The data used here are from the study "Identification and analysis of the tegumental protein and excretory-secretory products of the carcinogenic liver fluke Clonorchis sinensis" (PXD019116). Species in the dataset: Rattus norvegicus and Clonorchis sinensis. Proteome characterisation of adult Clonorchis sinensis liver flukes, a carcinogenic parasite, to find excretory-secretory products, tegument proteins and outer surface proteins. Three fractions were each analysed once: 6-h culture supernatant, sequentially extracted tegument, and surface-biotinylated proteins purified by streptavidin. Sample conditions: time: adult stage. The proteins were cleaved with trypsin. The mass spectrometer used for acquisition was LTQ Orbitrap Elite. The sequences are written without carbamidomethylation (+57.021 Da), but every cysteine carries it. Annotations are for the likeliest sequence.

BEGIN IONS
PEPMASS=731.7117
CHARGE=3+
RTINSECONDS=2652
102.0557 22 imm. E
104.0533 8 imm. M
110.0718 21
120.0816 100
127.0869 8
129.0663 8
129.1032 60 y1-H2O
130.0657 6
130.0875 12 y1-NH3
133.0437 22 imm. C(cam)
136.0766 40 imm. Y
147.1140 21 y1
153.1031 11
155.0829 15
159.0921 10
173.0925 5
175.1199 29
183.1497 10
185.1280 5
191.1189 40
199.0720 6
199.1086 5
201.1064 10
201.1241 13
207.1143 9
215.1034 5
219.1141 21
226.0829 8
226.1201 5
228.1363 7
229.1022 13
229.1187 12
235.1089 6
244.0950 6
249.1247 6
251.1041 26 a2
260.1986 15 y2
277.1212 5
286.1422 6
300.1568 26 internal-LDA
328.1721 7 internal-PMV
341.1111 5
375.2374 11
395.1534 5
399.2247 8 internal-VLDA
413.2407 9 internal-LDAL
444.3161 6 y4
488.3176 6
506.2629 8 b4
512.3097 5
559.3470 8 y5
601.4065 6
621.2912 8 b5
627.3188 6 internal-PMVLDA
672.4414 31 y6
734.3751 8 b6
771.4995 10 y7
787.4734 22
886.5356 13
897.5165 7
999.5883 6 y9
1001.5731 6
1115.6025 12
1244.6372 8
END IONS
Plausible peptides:
1. DYKVDLNECGPMVLDALIK 0.99
PTMs: only the fixed ones; Theoretical neutral mass: 2192.0857 Da; Intensity explained: 41%; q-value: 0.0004; From protein: Succinate dehydrogenase [ubiquinone] iron-sulfur subunit, mitochondrial (CSKR_107967, A0A8T1LZC8); Residues: 50-68; Neutral mass: 2192.113 Da